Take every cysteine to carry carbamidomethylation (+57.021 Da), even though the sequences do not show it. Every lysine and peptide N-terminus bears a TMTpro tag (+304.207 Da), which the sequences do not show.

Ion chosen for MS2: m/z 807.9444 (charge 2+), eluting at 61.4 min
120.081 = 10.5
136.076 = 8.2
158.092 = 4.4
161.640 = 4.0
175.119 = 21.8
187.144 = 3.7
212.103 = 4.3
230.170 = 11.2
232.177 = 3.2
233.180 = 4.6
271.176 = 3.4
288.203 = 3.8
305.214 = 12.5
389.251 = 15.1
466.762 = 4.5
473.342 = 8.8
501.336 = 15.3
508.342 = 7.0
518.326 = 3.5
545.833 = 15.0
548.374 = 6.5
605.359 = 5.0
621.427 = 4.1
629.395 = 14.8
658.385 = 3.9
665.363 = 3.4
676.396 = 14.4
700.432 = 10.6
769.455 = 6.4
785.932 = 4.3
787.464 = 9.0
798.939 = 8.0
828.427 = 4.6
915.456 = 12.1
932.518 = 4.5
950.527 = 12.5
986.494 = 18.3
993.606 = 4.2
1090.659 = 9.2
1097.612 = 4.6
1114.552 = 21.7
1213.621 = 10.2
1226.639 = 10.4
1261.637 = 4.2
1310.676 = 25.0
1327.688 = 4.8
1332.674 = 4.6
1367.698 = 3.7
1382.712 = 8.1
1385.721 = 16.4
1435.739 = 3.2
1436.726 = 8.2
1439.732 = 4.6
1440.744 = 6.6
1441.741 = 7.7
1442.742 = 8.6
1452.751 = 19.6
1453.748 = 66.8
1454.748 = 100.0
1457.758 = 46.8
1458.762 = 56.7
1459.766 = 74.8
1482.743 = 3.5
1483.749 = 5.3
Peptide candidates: {"PVQASYFETLR": 0.99}
Formula: C68[13C]7H116N16[15N]2O21
Theoretical neutral mass: 1613.8738 Da
Bonds covered: 9 of 10
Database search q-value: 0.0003
Observed mass: 1613.874 Da
Ions assigned: 120.081 (imm. F), 136.076 (imm. Y), 158.092 (y1-NH3), 175.119 (y1), 271.176 (y2-NH3), 288.203 (y2), 305.214 (whole tag), 389.251 (y3), 473.342 (a2), 501.336 (b2), 629.395 (b3), 665.363 (y5), 700.432 (b4), 769.455 (b5-H2O), 787.464 (b5), 798.939 (precursor-H2O^2), 828.427 (y6), 915.456 (y7), 932.518 (b6-H2O), 950.527 (b6), 986.494 (y8), 1114.552 (y9), 1213.621 (y10), 1226.639 (b8), 1327.688 (b9)

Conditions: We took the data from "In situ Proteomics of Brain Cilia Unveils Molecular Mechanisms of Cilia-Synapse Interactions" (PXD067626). Species sampled: Mus musculus. Sample details: extract: streptavidin-enriched biotinylated proteins; fraction: fraction 7. Protein cleavage by trypsin. Fragment ions were generated by HCD.